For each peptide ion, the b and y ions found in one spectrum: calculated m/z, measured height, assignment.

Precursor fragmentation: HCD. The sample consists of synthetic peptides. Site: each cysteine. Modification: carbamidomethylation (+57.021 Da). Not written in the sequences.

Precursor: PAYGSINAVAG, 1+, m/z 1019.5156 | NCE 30
(169.10,30) b(2)
(332.16,28) b(3)
(389.18,39) b(4)
(476.21,65) b(5)
(589.30,17) b(6)
(703.34,36) b(7)
(774.38,100) b(8)
(873.45,30) b(9)
(944.48,11) b(10)

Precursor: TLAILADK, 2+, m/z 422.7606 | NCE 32
(147.11,12) y(1)
(215.14,39) b(2)
(262.14,31) y(2)
(286.18,10) b(3)
(333.18,42) y(3)
(446.26,47) y(4)
(559.34,23) y(5)
(630.38,100) y(6)
(743.47,7) y(7)

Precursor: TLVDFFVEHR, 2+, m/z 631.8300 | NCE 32
(175.12,18) y(1)
(215.14,100) b(2)
(312.18,31) y(2)
(314.21,6) b(3)
(344.18,3) y(5)^2
(417.72,12) y(6)^2
(429.23,10) b(4)
(441.22,19) y(3)
(475.23,9) y(7)^2
(524.76,21) y(8)^2
(540.29,29) y(4)
(576.30,2) b(5)
(581.31,5) y(9)^2
(687.36,43) y(5)
(723.37,1) b(6)
(834.43,45) y(6)
(949.45,80) y(7)
(1048.52,65) y(8)
(1161.61,1) y(9)

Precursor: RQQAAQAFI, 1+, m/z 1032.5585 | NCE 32
(279.17,16) y(2)
(285.17,59) b(2)
(413.23,32) b(3)
(478.27,22) y(4)
(484.26,24) b(4)
(555.30,81) b(5)
(683.36,56) b(6)
(754.40,60) b(7)
(901.46,100) b(8)